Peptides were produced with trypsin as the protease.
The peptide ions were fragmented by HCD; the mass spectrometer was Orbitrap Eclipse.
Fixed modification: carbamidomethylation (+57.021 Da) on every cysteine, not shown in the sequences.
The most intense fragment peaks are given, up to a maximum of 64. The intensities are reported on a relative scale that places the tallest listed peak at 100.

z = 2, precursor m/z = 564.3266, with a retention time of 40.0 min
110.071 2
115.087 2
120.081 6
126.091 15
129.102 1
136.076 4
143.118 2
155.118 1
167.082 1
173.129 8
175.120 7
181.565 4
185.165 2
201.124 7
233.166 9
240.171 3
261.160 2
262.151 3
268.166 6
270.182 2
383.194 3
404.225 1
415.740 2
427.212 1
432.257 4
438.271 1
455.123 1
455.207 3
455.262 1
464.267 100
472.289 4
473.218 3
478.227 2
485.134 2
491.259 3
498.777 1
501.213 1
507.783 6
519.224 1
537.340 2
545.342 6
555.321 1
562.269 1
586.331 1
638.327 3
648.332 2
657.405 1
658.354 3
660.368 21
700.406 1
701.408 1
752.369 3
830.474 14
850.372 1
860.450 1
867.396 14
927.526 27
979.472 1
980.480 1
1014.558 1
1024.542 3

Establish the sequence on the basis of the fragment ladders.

The uncharged mass of the precursor at m/z 564.3266 (2+) is 1126.639 Da.

y-ion series, C-terminus onward, starting at 19.018 (water plus a proton):
y1 175.120: +156.102 = R
y2 262.151: +87.031 = S
y(n) 432.257: +170.106 = a gap that fits A + V, or G + L/I (order open)
y(n) 545.342: +113.085 = L/I
y(n) 660.368: +115.026 = D
y(n) 830.474: +170.106 = a gap that fits A + V, or G + L/I (order open)
y(n) 927.526: +97.052 = P
y(n) 1014.558: +87.032 = S
Difference between MH+ and the last y ion: 113.09 = L/I

Sequence with mass gaps: LSP(170.106 Da)DL(170.106 Da)SR. L is written for L/I.

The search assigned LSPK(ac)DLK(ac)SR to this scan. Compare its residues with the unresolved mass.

170.106 Da is K(ac), whose residues add up to 170.106.
170.106 Da is K(ac), whose residues add up to 170.106.
Its calculated mass is 1126.635 Da, and the precursor gives 1126.639.

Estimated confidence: 0.90
Peak annotations: 464.267 y7++, 927.526 y7+, 660.368 y5+, 126.091 K(ac)-NH3 immonium, 830.474 y6+, 173.129 a2+, 175.120 y1+, 201.124 b2+, 268.166 internal PK(ac), 545.342 y4+, 507.783 y8++, 432.257 y3+, 383.194 internal PK(ac)D, 262.151 y2+, 240.171 internal PK(ac)-CO, 143.118 K(ac) immonium, 415.740 y6++, 270.182 a3+, 455.262 y7-H2O++, 555.321 prec-H2O++, 1014.558 y8+, 498.777 y8-H2O++